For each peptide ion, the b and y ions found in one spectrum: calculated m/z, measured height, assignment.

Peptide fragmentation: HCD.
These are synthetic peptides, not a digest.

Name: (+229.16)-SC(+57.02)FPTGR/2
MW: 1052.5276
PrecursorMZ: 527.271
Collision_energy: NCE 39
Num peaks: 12
175.119 71 y1
232.140 12 y2
317.202 23 b1
333.188 3 y3
430.241 33 y4
477.233 79 b2
577.309 15 y5
624.301 100 b3
721.354 3 b4
737.340 16 y6
822.402 17 b5
879.423 18 b6

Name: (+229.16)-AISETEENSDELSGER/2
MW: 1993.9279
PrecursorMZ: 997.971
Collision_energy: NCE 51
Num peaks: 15
175.119 51 y1
301.207 100 b1
304.162 4 y2
361.183 6 y3
414.291 32 b2
448.215 8 y4
501.323 22 b3
561.299 9 y5
630.366 24 b4
690.342 13 y6
731.414 12 b5
805.369 1 y7
860.456 9 b6
892.401 1 y8
989.499 3 b7

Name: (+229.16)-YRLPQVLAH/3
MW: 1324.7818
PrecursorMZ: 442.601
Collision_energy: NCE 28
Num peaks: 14
156.077 47 y1
227.114 6 y2
275.171 2 b2++
332.692 2 y6++
340.198 2 y3
439.266 1 y4
444.269 10 b5++
493.803 23 b6++
550.345 60 b7++
585.863 100 b8++
664.378 2 y6
887.530 2 b5
986.598 5 b6
1099.682 1 b7

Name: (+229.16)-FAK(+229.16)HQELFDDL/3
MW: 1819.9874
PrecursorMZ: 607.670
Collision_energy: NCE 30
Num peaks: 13
132.102 12 y1
247.129 20 y2
362.156 5 y3
377.239 2 b1
403.270 9 b3++
471.800 49 b4++
509.224 6 y4
535.829 33 b5++
600.351 100 b6++
656.893 63 b7++
730.427 22 b8++
787.940 42 b9++
845.454 44 b10++

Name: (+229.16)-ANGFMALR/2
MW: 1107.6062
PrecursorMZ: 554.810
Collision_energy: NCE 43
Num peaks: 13
175.119 100 y1
288.203 7 y2
301.207 24 b1
359.240 8 y3
415.250 13 b2
472.272 49 b3
490.281 7 y4
619.340 94 b4
637.349 3 y5
694.370 9 y6
750.381 61 b5
808.413 11 y7
821.418 31 b6

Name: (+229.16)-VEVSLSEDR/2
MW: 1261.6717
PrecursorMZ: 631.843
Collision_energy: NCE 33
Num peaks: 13
175.119 100 y1
290.146 48 y2
329.239 26 b1
458.281 24 b2
557.350 20 b3
644.382 25 b4
706.337 12 y6
757.466 16 b5
805.405 7 y7
844.498 13 b6
934.448 40 y8
973.540 31 b7
1088.567 45 b8

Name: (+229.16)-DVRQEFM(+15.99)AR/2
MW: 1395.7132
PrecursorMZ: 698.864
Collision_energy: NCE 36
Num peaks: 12
175.119 42 y1
246.156 7 y2
345.197 26 b1
429.238 5 b5++
444.266 2 b2
502.772 2 b6++
526.769 100 y8++
540.260 5 y4
600.367 5 b3
797.361 2 y6
857.468 12 b5
1004.536 2 b6

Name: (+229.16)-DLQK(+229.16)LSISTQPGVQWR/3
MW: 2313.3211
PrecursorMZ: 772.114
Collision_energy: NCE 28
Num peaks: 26
175.119 16 y1
345.197 20 b1
361.198 8 y2
371.703 4 y6++
458.281 8 b2
472.302 16 b4++
489.257 8 y3
528.845 36 b5++
572.361 56 b6++
586.340 4 b3
628.903 52 b7++
672.419 32 b8++
722.942 20 b9++
742.399 72 y6
786.972 100 b10++
864.009 4 b12++
865.002 8 y13++
870.458 8 y7
913.543 12 b13++
929.031 4 y14++
971.506 8 y8
977.572 12 b14++
985.573 12 y15++
1058.538 24 y9
1171.622 8 y10
1258.654 8 y11

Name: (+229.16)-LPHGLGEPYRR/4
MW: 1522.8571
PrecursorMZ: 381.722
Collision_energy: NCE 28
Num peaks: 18
175.119 7 y1
289.187 21 b3++
296.172 34 y4++
317.697 17 b4++
343.254 44 b1
362.193 2 y9+++
374.239 4 b5++
389.204 12 y6++
394.544 3 y10+++
402.750 9 b6++
440.307 21 b2
445.746 14 y7++
450.589 2 b10+++
467.271 13 b7++
474.257 100 y8++
542.786 10 y9++
577.366 1 b3
591.336 4 y4

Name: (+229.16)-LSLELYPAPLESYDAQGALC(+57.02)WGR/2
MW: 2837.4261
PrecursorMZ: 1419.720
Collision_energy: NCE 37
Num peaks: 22
175.119 5 y1
232.140 2 y2
343.254 23 b1
418.220 4 y3
430.286 28 b2
543.370 20 b3
578.250 3 y4
672.413 100 b4
691.334 3 y5
762.372 2 y6
785.497 58 b5
819.393 4 y7
947.452 3 y8
948.560 28 b6
1018.489 34 y9
1045.613 2 b7
1116.650 4 b8
1133.516 3 y10
1296.579 1 y11
1383.611 4 y12
1722.790 2 y15
1890.880 4 y17

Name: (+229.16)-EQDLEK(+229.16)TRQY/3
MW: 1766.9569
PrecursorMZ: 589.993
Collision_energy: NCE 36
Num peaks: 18
182.081 6 y1
310.140 3 y2
359.213 14 b1
462.777 11 y5++
487.271 17 b2
527.298 3 y6++
567.289 3 y4
583.840 71 y7++
601.345 20 b6++
602.298 100 b3
641.354 3 y8++
651.869 11 b7++
705.383 14 y9++
715.382 17 b4
844.425 14 b5
924.546 3 y5
1053.589 3 y6
1281.700 3 y8